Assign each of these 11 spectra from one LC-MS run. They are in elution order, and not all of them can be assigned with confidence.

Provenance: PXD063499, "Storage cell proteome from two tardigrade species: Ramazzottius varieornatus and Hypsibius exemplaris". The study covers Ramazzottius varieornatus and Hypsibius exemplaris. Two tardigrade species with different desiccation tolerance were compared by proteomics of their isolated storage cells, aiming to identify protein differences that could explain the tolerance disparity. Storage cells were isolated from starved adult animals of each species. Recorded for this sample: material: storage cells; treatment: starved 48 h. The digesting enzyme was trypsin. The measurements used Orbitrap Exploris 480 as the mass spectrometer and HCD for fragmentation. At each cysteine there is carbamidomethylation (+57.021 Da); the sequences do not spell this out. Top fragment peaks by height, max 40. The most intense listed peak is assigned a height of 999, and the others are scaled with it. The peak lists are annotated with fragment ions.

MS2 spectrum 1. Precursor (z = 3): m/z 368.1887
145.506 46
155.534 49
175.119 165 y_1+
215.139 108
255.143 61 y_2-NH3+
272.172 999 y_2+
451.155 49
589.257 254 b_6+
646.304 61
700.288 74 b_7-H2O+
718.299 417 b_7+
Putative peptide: MSAIEGEIPR 55%

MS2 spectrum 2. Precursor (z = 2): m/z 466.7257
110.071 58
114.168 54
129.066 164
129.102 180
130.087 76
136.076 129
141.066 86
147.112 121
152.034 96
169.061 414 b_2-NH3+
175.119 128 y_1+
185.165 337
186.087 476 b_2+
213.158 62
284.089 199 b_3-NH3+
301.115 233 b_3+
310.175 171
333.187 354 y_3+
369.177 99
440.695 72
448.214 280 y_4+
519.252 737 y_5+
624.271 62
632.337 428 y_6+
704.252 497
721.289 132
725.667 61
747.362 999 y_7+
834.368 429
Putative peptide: GQDLADSAR 98%
Species: Ramazzottius varieornatus

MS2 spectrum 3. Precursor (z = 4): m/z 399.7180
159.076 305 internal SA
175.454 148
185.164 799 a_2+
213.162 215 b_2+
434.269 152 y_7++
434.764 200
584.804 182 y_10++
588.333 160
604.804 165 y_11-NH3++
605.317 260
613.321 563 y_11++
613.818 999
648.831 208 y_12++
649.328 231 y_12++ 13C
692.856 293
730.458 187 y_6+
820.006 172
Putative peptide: IVSAGGEDHTVLRNK 90%
Species: Ramazzottius varieornatus

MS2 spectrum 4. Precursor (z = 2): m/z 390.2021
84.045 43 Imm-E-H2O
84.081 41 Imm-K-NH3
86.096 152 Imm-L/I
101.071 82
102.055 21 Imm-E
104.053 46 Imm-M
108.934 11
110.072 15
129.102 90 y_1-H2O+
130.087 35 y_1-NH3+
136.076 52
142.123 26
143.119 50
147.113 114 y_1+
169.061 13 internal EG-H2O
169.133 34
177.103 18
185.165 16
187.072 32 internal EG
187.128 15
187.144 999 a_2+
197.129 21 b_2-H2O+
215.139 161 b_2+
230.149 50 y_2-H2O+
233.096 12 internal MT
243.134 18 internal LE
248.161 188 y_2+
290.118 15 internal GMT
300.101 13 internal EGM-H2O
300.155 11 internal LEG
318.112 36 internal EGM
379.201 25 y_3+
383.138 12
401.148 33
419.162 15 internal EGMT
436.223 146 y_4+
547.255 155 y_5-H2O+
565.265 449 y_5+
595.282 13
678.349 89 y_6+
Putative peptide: TLEGMTK 98%
Species: Ramazzottius varieornatus

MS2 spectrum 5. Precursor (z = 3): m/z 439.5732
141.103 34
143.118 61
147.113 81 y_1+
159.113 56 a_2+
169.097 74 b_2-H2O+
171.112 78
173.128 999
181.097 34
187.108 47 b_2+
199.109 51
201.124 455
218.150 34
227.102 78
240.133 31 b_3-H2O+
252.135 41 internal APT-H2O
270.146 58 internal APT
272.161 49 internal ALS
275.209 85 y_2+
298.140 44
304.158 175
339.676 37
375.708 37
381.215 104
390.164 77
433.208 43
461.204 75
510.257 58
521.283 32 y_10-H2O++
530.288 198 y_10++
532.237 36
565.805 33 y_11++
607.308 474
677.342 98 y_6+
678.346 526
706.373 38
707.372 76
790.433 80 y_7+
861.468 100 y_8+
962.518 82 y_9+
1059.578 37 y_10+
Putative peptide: VSAPTALSEADKK 99%
Species: Ramazzottius varieornatus

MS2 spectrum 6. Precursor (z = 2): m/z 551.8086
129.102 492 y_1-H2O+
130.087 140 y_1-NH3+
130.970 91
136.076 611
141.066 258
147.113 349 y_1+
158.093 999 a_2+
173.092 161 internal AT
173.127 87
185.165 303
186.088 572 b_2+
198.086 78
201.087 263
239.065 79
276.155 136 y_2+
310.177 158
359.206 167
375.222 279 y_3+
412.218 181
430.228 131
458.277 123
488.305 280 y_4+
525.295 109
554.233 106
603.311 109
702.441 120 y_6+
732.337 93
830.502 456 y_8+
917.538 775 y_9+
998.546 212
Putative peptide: NASGATIIVEK 99%
Species: Ramazzottius varieornatus

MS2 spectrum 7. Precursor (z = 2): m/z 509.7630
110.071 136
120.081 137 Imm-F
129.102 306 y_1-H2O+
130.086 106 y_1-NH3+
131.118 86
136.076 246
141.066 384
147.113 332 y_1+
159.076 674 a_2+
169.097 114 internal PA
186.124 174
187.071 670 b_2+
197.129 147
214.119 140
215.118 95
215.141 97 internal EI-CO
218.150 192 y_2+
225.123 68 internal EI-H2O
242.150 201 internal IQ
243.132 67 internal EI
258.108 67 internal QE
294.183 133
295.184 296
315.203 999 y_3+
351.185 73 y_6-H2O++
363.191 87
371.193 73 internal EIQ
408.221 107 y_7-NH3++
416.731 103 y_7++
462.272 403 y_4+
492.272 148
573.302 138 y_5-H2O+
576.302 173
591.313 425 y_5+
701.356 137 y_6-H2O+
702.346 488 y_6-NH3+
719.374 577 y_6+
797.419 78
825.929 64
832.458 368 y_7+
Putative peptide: GEIQEFPAK 99%
Species: Ramazzottius varieornatus

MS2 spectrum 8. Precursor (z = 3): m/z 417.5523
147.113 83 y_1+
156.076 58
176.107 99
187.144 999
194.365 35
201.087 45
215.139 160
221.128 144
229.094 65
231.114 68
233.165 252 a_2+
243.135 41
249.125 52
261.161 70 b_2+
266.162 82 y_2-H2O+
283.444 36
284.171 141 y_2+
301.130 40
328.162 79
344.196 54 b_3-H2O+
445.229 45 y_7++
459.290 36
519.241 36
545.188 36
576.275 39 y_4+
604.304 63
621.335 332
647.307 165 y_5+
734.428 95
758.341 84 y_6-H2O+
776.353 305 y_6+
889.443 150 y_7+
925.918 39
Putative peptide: LFTLEAEYHK 99%
Species: Ramazzottius varieornatus

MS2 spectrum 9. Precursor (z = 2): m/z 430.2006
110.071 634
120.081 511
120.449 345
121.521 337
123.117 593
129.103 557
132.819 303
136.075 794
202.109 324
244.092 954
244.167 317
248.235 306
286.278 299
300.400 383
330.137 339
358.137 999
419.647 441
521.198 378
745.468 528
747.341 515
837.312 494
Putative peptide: none found

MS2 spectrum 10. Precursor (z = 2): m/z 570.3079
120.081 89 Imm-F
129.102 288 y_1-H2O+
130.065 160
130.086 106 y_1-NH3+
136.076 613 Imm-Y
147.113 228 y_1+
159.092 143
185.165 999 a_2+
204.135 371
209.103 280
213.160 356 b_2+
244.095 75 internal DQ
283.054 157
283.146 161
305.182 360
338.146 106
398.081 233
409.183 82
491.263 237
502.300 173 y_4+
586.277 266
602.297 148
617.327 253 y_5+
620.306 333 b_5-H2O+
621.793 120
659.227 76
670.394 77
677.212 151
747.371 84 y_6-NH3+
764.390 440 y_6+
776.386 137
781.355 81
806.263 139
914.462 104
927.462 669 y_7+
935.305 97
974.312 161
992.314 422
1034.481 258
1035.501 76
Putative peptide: VLYFDQNLK 90%
Species: Ramazzottius varieornatus

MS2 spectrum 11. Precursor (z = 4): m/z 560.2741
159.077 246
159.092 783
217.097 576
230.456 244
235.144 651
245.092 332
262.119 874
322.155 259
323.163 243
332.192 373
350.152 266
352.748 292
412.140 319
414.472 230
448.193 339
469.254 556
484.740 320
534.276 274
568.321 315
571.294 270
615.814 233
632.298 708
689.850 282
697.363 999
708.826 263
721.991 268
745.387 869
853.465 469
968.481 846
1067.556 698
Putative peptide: unidentified